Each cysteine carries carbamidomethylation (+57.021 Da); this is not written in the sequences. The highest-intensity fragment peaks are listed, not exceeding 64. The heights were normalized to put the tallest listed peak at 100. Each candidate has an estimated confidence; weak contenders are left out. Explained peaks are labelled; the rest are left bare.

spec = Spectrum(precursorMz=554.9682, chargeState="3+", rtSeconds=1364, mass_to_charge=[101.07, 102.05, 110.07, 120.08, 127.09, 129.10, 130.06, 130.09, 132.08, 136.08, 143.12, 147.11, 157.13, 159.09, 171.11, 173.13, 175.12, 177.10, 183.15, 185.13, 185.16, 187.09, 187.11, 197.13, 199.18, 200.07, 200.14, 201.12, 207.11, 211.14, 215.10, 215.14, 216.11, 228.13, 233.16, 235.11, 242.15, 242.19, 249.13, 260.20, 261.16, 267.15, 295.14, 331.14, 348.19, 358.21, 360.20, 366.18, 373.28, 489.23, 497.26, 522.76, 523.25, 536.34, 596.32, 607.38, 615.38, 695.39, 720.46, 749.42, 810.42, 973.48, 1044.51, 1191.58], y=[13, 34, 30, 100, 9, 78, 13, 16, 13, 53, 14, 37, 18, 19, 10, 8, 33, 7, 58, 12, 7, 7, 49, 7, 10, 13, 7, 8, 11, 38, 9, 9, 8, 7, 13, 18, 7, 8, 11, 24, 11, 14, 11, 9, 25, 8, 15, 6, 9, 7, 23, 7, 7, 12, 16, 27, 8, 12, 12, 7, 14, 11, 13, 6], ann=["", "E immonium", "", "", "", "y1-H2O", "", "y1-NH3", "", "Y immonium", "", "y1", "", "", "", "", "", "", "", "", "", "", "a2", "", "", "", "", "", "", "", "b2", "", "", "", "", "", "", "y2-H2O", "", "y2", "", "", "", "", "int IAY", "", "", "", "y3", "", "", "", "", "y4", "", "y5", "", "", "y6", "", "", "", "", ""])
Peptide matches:
* DVKIDENEIAYLLK 99%
PTMs: none | Monoisotopic mass: 1661.8876 Da | Precursor error: -2.9 ppm | Matched intensity: 35% | Bonds covered: 7 of 13 | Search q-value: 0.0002 | Precursor neutral mass: 1661.883 Da | Order not shown by the fragments: D1-V2, K3-E8

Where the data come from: The protein sample was treated with trypsin for digestion. For these measurements the instrument was Q Exactive HF and fragmentation was done by HCD.